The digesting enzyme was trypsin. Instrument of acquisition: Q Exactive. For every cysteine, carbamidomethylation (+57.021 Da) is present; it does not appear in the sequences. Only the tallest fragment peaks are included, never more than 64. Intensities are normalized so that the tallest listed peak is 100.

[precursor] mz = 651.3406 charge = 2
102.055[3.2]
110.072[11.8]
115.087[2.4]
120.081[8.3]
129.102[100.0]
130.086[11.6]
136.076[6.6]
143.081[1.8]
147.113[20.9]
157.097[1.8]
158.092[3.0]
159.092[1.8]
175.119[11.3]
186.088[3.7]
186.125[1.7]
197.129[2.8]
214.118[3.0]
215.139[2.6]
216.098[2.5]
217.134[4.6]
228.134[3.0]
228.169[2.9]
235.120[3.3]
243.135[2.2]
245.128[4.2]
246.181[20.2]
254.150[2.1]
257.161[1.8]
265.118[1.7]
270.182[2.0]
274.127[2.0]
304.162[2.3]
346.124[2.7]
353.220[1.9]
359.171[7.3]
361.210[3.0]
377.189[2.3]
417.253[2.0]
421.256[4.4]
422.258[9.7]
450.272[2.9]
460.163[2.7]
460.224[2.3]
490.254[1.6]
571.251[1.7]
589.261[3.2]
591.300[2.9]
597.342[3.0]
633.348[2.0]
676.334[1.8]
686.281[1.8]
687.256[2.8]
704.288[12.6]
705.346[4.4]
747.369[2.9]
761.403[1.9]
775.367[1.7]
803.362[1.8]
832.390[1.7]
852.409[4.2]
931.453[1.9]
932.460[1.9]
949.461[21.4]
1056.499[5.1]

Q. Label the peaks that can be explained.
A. 147.11: y1 +K, 246.18: y2 +V, 361.21: y3 +D, 490.25: y4 +E, 591.30: y5 +T, 705.35: y6 +N, 852.41: y7 +F, 949.46: y8 +P, 353.22: b3 +[Gln->pyro-Glu]-QLK, 450.27: b4 +P, 597.34: b5 +F, 1056.50: b9, 129.10: y1-18, 130.09: y1-17, 228.17: y2-18, 931.45: y8-18, 197.13: a2, 346.12: TED internal, 359.17: PFN internal, 589.26: PFNTE internal, 704.29: PFNTED internal, 102.06: imm(E), 120.08: imm(F), 932.46: y8-18 isotope

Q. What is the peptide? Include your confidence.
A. [Gln->pyro-Glu]-QLKPFNTEDVK
Reliability: high
Also possible: none close

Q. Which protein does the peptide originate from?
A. 2-oxoglutarate reductase (NCU01439, Q7RWH3), residues 48 to 58.

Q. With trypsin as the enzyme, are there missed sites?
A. There are none.